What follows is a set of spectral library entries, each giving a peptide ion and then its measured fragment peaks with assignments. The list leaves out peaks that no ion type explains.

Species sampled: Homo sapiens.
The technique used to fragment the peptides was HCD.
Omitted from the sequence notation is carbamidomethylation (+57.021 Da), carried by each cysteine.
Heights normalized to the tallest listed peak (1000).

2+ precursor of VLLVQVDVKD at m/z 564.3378
185.165:1000 = a2+
199.180:32 = LL-CO internal
213.160:886 = b2+
227.176:38 = LL internal
228.134:98 = VQ internal
228.170:69 = VK internal
245.114:16 = y2-NH3+
262.140:187 = y2+
326.243:270 = b3+
327.202:22 = VQV internal
341.218:86 = LVQ internal
343.162:97 = QVD internal
361.206:161 = y3+
397.318:19 = a4+
425.311:34 = b4+
440.283:39 = LVQV internal
442.229:150 = VQVD internal
476.234:138 = y4+
575.303:161 = y5+
685.349:85 = y6-H2O+
686.335:163 = y6-NH3+
703.362:337 = y6+
802.431:457 = y7+
915.514:714 = y8+
1028.606:125 = y9+
Conf.: confident

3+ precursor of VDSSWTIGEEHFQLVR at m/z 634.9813
159.091:410 = Imm-W
175.119:462 = y1+
187.107:284 = a2+
215.102:365 = b2+
400.231:122 = y6++
515.329:156 = y4+
557.786:410 = y9++
614.327:326 = y10++
662.397:268 = y5+
664.850:355 = y11++
757.890:120 = y12++
799.451:255 = y6+
844.920:119 = y14++
902.426:99 = y15++
928.496:219 = y7+
1057.535:106 = y8+
1114.561:1000 = y9+
1227.645:316 = y10+
1328.693:217 = y11+
Conf.: confident

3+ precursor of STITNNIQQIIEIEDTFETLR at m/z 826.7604
171.076:58 = b2-H2O+
175.119:228 = y1+
189.087:147 = b2+
197.128:191 = TI-H2O internal
215.139:329 = TI internal
228.134:63 = NI internal
242.149:85 = IQ internal
243.134:306 = IE internal
257.123:140 = QQ internal
284.161:74 = b3-H2O+
288.201:71 = y2+
356.218:52 = IIE internal
389.249:166 = y3+
403.217:53 = b4+
518.297:136 = y4+
613.294:49 = b6-H2O+
614.278:66 = b6-NH3+
631.304:81 = b6+
665.363:334 = y5+
726.378:66 = b7-H2O+
727.365:59 = b7-NH3+
744.387:229 = b7+
748.393:83 = y6-H2O+
766.409:490 = y6+
795.400:62 = y13-NH3++
855.424:145 = b8-NH3+
863.421:135 = y7-H2O+
881.434:942 = y7+
982.495:63 = b9-H2O+
983.480:166 = b9-NH3+
992.464:149 = y8-H2O+
1000.507:286 = b9+
1010.475:1000 = y8+
1096.566:167 = b10-NH3+
1113.588:253 = b10+
1123.563:737 = y9+
1234.595:187 = y10-H2O+
1252.604:870 = y10+
1365.689:518 = y11+
1478.765:61 = y12+
Conf.: confident

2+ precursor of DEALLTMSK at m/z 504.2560
129.102:88 = y1-H2O+
130.086:15 = y1-NH3+
147.112:64 = y1+
157.133:45 = AL-CO internal
185.128:37 = AL internal
197.128:15 = LT-H2O internal
199.180:31 = LL-CO internal
215.138:48 = LT internal
216.132:66 = y2-H2O+
217.081:804 = a2+
227.066:20 = b2-H2O+
227.174:33 = LL internal
234.144:257 = y2+
245.076:1000 = b2+
298.102:64 = b3-H2O+
298.209:16 = ALL internal
310.211:32 = LLT-H2O internal
316.113:377 = b3+
320.125:18 = TMS internal
328.221:37 = LLT internal
347.173:19 = y3-H2O+
365.183:195 = y3+
399.257:36 = ALLT internal
411.184:13 = b4-H2O+
429.198:30 = b4+
433.210:14 = LTMS internal
448.222:35 = y4-H2O+
466.231:344 = y4+
561.307:45 = y5-H2O+
579.315:383 = y5+
674.384:16 = y6-H2O+
692.398:245 = y6+
745.418:121 = y7-H2O+
763.434:393 = y7+
Conf.: confident